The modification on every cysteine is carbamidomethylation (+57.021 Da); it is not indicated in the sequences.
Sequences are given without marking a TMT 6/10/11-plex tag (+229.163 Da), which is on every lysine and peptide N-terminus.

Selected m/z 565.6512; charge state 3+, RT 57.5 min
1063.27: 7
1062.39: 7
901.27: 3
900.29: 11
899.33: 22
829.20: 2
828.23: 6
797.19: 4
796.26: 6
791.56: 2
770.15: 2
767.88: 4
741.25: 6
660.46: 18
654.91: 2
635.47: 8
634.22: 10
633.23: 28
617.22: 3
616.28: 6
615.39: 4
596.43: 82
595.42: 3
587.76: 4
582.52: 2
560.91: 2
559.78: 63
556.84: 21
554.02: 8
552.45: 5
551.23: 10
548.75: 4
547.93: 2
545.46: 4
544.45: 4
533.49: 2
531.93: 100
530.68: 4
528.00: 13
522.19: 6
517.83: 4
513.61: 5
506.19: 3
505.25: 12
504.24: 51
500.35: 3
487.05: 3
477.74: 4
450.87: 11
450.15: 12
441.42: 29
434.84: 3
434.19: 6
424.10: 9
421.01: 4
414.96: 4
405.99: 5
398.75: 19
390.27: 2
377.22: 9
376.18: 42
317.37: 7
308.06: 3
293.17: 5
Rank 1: DVSPLSAYEQK (prob. 99%)
PTMs: only the fixed ones | Monoisotopic mass: 1693.9292 Da | Precursor mass error: +1.5 ppm | Bonds covered: 6 of 10 | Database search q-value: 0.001 | Source protein: EH domain-binding protein 1 (Ehbp1, Q69ZW3) | Location: 717-727 | Taxon: Mus musculus | Measured neutral mass: 1693.932 Da | Residues whose order the peaks leave open: D1-L5
Interpreted peaks: 531.93 (b8²⁺); 596.43 (b9²⁺); 559.78 (p-H2O³⁺); 504.24 (y2); 376.18 (y1); 441.42 (b7-H2O²⁺); 633.23 (y3); 899.33 (b7); 398.75 (y4²⁺); 660.46 (b10²⁺); 505.25 (y2 13C); 450.15 (b7²⁺); 900.29 (b7 13C); 634.22 (y3 13C); 377.22 (y1 13C); 1062.39 (b8); 796.26 (y4); 741.25 (b5); 434.19 (y5²⁺); 477.74 (y6²⁺); 797.19 (y4 13C)

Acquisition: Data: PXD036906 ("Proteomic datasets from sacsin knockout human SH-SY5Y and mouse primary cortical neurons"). In terms of species, the sample is from Mus musculus. The enzyme used for digestion was trypsin. The method of fragmentation was CID. Fragments were measured at unit resolution, so match them within 0.5 m/z.